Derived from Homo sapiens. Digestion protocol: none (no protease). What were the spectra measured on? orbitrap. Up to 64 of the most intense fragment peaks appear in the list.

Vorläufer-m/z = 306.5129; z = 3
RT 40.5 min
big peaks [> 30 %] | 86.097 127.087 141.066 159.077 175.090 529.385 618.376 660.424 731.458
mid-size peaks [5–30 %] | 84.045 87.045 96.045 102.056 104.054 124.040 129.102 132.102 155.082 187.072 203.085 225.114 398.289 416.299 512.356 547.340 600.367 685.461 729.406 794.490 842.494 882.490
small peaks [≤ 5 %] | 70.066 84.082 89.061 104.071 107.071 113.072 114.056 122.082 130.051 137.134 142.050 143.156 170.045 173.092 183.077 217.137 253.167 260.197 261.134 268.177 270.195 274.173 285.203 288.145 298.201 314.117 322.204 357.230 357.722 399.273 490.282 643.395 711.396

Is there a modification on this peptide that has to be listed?
Modifications to report: none.

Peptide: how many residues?
8 amino acid residues.

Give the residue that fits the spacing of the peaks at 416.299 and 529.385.
The gap comes to 113.086. The residue that fits is leucine or isoleucine (L/I), residue mass 113.084.

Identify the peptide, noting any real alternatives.
  GEAMLRKI (prob. 99%)

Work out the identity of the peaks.
y4 529.39
y5 660.42
y6 731.46
a2 159.08
immonium L/I 86.10
internal AM-CO 175.09
immonium E 102.06
y3 416.30
b2 187.07
y7-H2O 842.49
immonium M 104.05
immonium E-H2O 84.05
y3-H2O 398.29
internal AM 203.09
y4-NH3 512.36
y1 132.10
y3-NH3 399.27
immonium K-NH3 84.08
internal LR 270.20
y2 260.20
internal RK 285.20
y6-NH3 2+ 357.72
y5-NH3 643.40
y5-NH3 2+ 322.20